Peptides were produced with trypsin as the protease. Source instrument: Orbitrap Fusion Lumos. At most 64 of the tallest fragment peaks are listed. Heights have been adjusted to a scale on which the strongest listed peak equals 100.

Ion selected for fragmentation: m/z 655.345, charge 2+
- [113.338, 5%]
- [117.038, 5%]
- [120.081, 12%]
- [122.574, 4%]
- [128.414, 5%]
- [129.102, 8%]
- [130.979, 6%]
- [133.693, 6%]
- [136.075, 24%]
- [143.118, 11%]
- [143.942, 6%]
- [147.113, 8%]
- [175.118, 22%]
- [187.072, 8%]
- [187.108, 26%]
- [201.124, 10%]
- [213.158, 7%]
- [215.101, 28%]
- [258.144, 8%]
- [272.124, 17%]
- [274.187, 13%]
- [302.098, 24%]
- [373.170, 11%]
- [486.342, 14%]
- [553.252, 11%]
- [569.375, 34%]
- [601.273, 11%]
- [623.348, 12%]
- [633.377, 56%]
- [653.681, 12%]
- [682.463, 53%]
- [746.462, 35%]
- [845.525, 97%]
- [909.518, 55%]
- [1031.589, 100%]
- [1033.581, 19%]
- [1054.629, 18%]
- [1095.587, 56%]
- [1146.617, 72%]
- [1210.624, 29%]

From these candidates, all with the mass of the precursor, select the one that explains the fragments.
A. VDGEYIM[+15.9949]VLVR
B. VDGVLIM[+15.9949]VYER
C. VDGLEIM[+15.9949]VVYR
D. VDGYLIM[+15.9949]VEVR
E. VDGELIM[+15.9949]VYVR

Option A, VDGEYIM[+15.9949]VLVR. How many b and y ions match? 10 for A, 5 for B, 5 for C, 6 for D and 7 for E.

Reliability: 99%
Fragment assignments: 136.075 imm. Y; 175.118 y1; 187.108 a2; 215.101 b2; 272.124 b3; 274.187 y2; 302.098 int(DGE); 486.342 y4; 569.375 y5-CH4SO; 623.348 precursor-CH4SO^2+; 633.377 y5; 682.463 y6-CH4SO; 746.462 y6; 845.525 y7-CH4SO; 909.518 y7; 1031.589 y9-CH4SO; 1095.587 y9; 1146.617 y10-CH4SO; 1210.624 y10